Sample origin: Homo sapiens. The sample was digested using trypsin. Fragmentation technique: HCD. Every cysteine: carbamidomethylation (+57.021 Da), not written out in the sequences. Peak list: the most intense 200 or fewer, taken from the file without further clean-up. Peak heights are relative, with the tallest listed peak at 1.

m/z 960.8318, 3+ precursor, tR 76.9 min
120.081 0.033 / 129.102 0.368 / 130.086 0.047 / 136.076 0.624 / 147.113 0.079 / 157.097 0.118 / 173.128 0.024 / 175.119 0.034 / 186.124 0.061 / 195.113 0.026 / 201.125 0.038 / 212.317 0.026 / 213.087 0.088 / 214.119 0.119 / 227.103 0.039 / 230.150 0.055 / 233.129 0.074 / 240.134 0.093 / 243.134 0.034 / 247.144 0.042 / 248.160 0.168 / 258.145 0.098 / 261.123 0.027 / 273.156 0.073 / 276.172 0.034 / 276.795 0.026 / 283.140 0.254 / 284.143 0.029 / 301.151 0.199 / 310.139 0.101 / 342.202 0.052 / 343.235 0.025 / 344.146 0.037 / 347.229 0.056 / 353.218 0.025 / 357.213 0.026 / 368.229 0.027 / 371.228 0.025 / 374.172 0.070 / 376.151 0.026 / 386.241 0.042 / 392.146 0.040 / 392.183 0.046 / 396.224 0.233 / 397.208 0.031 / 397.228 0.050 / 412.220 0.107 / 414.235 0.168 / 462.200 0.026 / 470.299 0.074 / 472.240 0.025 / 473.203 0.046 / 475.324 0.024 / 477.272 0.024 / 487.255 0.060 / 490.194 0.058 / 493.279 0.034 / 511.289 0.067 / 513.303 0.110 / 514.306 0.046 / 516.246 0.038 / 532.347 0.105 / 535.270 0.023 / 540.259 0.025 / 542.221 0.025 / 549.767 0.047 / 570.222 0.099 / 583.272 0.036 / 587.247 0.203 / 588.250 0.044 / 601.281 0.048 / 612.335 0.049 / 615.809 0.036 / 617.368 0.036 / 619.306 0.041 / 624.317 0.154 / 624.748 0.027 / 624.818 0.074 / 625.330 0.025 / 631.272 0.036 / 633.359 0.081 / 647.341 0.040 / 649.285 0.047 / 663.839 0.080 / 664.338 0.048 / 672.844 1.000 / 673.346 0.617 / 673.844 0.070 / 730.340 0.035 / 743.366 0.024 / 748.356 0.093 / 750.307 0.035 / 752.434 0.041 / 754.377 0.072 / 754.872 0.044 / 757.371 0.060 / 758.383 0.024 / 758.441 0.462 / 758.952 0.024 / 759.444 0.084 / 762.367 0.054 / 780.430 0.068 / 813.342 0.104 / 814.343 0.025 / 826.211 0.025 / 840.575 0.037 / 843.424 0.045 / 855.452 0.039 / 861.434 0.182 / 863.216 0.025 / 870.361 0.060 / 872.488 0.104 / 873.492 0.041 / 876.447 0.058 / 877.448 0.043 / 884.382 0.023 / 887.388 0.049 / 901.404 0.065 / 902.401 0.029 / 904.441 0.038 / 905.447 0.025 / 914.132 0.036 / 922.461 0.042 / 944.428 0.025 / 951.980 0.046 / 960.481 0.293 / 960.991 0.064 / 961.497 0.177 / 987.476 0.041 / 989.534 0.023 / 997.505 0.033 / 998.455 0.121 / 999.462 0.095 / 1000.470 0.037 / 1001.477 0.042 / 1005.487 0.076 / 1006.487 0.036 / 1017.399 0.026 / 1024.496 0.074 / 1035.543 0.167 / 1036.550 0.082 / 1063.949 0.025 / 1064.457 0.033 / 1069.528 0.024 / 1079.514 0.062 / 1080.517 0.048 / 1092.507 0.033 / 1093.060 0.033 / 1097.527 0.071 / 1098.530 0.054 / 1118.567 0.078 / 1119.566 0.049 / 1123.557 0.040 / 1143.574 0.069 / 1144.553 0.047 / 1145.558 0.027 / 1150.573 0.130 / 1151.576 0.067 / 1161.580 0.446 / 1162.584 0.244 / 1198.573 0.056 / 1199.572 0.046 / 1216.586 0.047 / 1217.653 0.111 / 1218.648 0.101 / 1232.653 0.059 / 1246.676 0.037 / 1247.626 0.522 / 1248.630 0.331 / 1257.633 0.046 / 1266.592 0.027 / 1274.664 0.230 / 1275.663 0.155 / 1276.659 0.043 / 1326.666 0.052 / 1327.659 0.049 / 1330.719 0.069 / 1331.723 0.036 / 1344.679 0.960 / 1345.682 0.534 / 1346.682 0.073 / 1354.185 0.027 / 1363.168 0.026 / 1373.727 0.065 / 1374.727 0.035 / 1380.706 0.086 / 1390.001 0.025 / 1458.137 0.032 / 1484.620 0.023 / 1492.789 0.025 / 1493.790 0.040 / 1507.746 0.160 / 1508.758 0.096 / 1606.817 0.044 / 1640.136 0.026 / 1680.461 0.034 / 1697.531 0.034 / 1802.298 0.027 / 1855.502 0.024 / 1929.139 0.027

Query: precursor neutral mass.
M = (m/z − 1.00728) × 3 = 2879.474 Da.

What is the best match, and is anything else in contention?
[Carbamyl]-LGSLVDEFKELVYPPDYNPEGKVTK (0.99)

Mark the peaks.
mz,ion
120.081,imm. F
129.102,a1
130.086,y1-NH3
136.076,imm. Y
147.113,y1
157.097,b1
173.128,internal SL-CO
186.124,a2
195.113,internal PP
201.125,internal SL
213.087,internal PD
214.119,b2
227.103,internal PE
230.150,y2-H2O
233.129,internal YP-CO
240.134,internal KE-H2O
243.134,internal EL
248.160,y2
258.145,internal KE
261.123,internal YP
273.156,a3
276.172,internal FK
283.140,b3-H2O
284.143,b3-H2O 13C
301.151,b3
310.139,internal PPD
342.202,internal ELV
344.146,internal VDE
347.229,y3
353.218,internal KEL-H2O
357.213,internal GSLV
371.228,internal KEL
376.151,internal PDY
386.241,a4
392.146,internal DEF
396.224,b4-H2O
397.228,b4-H2O 13C
412.220,internal PEGK
414.235,b4
470.299,internal KELV
473.203,internal YPPD
475.324,y4
490.194,internal PDYN
511.289,internal PEGKV
513.303,b5
514.306,b5 13C
532.347,y5
587.247,internal PPDYN
588.250,internal PPDYN 13C
612.335,internal PEGKVT
615.809,y11-NH3++
624.317,y11++
624.818,y11++ 13C
663.839,y12-H2O++
664.338,y12-H2O++ 13C
672.844,y12++
673.346,y12++ 13C
673.844,y12++ 13C2
754.377,y13++
754.872,y13++ 13C
757.371,b7
758.441,y7
759.444,y7 13C
855.452,y8-NH3
872.488,y8
873.492,y8 13C
876.447,a8
877.448,a8 13C
904.441,b8
905.447,b8 13C
1035.543,y9
1036.550,y9 13C
1118.567,y19-NH3++
1143.574,b10-H2O
1144.553,b10-NH3
1145.558,b10-NH3 13C
1150.573,y10
1151.576,y10 13C
1161.580,b10
1162.584,b10 13C
1246.676,a11
1247.626,y11
1248.630,y11 13C
1257.633,b11-NH3
1274.664,b11
1275.663,b11 13C
1276.659,b11 13C2
1326.666,y12-H2O
1327.659,y12-H2O 13C
1344.679,y12
1345.682,y12 13C
1346.682,y12 13C2
1354.185,y24-NH3++
1373.727,b12
1374.727,b12 13C
1507.746,y13
1508.758,y13 13C
1606.817,y14

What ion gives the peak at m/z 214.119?
The annotation at m/z 214.119 is b2, which stands for the first 2 residues (LG), charge 1+.

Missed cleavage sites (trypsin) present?
After K9 and K22; 2 in total.

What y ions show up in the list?
y1, y2, y3, y4, y5, y7, y8, y9, y10, y11, y12, y13 and y14.